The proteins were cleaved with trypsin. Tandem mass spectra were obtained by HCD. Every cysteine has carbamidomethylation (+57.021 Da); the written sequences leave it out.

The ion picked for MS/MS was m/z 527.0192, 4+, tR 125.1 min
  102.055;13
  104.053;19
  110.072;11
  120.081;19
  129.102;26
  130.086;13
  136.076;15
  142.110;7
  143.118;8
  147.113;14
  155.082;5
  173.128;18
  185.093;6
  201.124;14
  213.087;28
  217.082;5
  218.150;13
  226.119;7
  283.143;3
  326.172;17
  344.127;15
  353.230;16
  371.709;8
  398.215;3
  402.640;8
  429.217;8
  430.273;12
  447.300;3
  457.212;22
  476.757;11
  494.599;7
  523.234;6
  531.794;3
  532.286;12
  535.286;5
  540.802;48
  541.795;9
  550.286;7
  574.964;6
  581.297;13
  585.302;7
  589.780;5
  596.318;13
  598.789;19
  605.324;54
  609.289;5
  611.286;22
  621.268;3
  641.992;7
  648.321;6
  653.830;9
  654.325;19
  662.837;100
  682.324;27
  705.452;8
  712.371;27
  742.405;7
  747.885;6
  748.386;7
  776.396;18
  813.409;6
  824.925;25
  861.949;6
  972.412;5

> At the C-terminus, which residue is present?
K = lysine.

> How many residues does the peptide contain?
The peptide is 18 residues long.

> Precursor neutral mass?
2104.048 Da, which is the difference m/z − 1.00728 multiplied by 4.

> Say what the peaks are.
147.11 [y1 +K] | 705.45 [y5] | 353.23 [y5^2] | 540.80 [y8^2 +PYD] | 605.32 [y9^2 +E] | 662.84 [y10^2 +D] | 712.37 [y11^2 +V] | 747.89 [y12^2 +A] | 776.40 [y13^2 +G] | 824.93 [y14^2 +P] | 550.29 [y14^3] | 344.13 [b3 +MPD] | 457.21 [b4 +L] | 611.29 [b6 +PG] | 682.32 [b7 +A] | 129.10 [y1-18] | 130.09 [y1-17] | 531.79 [y8-18^2] | 532.29 [y8-17^2] | 596.32 [y9-18^2] | 653.83 [y10-18^2] | 654.33 [y10-17^2] | 429.22 [a4] | 155.08 [internal-PG] | 185.09 [internal-PD-28] | 213.09 [internal-PD] | 226.12 [internal-PGA] | 326.17 [internal-PDL] | 102.06 [imm(E)] | 104.05 [imm(M)] | 120.08 [imm(F)] | 136.08 [imm(Y)] | 748.39 [y12^2 13C]

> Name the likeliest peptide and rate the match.
MPDLPGAVDEPYDRRFVK, high, 99%

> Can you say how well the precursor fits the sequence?
Calculated m/z 527.0176 implies an error of +3.1 ppm.

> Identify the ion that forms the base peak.
m/z 662.837 is labelled y10^2, which refers to the last 10 residues (DEPYDRRFVK), charge 2+.

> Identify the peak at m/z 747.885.
mz=747.885; ion=y12^2; description=the last 12 residues (AVDEPYDRRFVK), charge 2+